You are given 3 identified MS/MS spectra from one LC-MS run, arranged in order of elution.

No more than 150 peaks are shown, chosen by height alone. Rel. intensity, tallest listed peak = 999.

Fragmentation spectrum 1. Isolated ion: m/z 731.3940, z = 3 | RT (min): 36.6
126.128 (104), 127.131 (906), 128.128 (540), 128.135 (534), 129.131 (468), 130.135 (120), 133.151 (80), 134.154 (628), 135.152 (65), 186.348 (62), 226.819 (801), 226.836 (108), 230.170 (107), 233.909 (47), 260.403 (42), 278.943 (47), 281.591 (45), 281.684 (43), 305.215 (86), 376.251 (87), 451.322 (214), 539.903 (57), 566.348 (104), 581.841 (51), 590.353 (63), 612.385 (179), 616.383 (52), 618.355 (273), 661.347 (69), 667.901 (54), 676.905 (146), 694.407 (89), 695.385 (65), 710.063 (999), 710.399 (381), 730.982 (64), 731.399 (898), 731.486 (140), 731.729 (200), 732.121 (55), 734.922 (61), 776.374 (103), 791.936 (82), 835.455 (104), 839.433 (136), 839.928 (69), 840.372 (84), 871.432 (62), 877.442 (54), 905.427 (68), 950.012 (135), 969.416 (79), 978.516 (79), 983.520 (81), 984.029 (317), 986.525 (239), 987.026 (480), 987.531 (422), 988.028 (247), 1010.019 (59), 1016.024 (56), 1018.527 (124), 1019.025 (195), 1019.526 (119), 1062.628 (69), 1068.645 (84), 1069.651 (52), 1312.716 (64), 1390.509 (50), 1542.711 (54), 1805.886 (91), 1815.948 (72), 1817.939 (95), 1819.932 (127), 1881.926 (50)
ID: (+304.21)-AM(+15.99)SDDEPK(+304.21)QDK(+304.21)
Estimated probability: 99%
Bonds covered: 8 of 10
Marked peaks: 126.128 = tag reporter | 127.131 = tag reporter | 128.128 = tag reporter | 128.135 = tag reporter | 129.131 = tag reporter | 130.135 = tag reporter | 133.151 = tag reporter | 134.154 = tag reporter | 135.152 = tag reporter | 305.215 = cleaved tag | 376.251 = b1 | 451.322 = y1 | 566.348 = y2 | 612.385 = y5(2+) | 661.347 = b4-CH4SO | 667.901 = y6-H2O(2+) | 676.905 = y6(2+) | 694.407 = y3 | 710.063 = precursor-CH4SO(3+) | 710.399 = precursor-CH4SO(3+) M+1 | 731.399 = precursor(3+) | 731.729 = precursor(3+) M+1 | 776.374 = b5-CH4SO | 791.936 = y8(2+) | 835.455 = y9(2+) | 840.372 = b5 | 871.432 = b10(2+) | 969.416 = b6

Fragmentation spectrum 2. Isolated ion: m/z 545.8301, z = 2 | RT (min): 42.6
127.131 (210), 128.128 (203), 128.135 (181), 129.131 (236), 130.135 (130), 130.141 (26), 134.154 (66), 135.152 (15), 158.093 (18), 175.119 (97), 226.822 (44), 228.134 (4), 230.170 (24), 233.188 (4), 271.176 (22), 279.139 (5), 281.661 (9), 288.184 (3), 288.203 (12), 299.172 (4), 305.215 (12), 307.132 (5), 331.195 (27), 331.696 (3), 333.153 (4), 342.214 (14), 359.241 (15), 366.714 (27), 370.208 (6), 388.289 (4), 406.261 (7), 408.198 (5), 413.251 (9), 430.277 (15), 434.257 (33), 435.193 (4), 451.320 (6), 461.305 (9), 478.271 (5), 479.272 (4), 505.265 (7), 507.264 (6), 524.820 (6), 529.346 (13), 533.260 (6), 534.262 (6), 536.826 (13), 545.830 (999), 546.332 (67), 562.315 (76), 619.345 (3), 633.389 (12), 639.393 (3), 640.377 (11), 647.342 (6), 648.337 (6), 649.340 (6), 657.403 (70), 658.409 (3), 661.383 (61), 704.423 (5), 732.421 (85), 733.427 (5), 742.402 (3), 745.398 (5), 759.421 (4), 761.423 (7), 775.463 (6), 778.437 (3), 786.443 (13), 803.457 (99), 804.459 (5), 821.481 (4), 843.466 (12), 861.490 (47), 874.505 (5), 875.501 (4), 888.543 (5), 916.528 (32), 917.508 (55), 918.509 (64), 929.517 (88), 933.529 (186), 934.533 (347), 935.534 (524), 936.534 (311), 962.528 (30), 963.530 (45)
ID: (+304.21)-EQVAALR
Estimated probability: 99%
Bonds covered: 6 of 6
Marked peaks: 127.131 = tag reporter | 128.128 = tag reporter | 128.135 = tag reporter | 129.131 = tag reporter | 130.135 = tag reporter | 130.141 = tag reporter | 134.154 = tag reporter | 135.152 = tag reporter | 158.093 = y1-NH3 | 175.119 = y1 | 271.176 = y2-NH3 | 288.203 = y2 | 299.172 = int. QVA | 305.215 = cleaved tag | 342.214 = y3-NH3 | 359.241 = y3 | 370.208 = int. QVAA | 406.261 = a1 | 413.251 = y4-NH3 | 430.277 = y4 | 434.257 = b1 | 529.346 = y5 | 536.826 = precursor-H2O(2+) | 545.830 = precursor(2+) | 546.332 = precursor(2+) M+1 | 562.315 = b2 | 633.389 = a3 | 640.377 = y6-NH3 | 657.403 = y6 | 658.409 = y6 M+1 | 661.383 = b3 | 704.423 = a4 | 732.421 = b4 | 733.427 = b4 M+1 | 775.463 = a5 | 803.457 = b5 | 804.459 = b5 M+1

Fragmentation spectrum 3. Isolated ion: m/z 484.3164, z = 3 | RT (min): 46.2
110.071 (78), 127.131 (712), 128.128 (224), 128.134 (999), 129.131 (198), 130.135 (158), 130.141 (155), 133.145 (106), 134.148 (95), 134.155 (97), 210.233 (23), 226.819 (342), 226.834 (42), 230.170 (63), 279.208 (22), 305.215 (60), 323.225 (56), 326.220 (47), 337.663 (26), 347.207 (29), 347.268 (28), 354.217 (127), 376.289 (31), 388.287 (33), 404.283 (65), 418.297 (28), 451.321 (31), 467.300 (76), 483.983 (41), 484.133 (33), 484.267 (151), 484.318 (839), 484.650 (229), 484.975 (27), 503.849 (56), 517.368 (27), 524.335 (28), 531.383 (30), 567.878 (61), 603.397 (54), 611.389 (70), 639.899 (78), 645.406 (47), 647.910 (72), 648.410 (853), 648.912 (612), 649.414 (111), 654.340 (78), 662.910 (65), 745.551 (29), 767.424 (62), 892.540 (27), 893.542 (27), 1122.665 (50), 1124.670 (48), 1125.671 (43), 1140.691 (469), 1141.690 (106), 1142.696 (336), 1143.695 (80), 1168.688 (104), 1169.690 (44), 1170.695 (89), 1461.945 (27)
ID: (+304.21)-VLGK(+304.21)AGAAR
Estimated probability: 90%
Bonds covered: 5 of 8
Marked peaks: 127.131 = tag reporter | 128.128 = tag reporter | 128.134 = tag reporter | 129.131 = tag reporter | 130.135 = tag reporter | 130.141 = tag reporter | 133.145 = tag reporter | 134.148 = tag reporter | 134.155 = tag reporter | 305.215 = cleaved tag | 376.289 = a1 | 404.283 = b1 | 484.318 = precursor(3+) | 484.650 = precursor(3+) M+1 | 503.849 = b4(2+) | 517.368 = b2 | 524.335 = y8(2+) | 567.878 = b6(2+) | 603.397 = b7(2+)

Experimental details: Digested with trypsin. Note that the instrument was Orbitrap Fusion Lumos.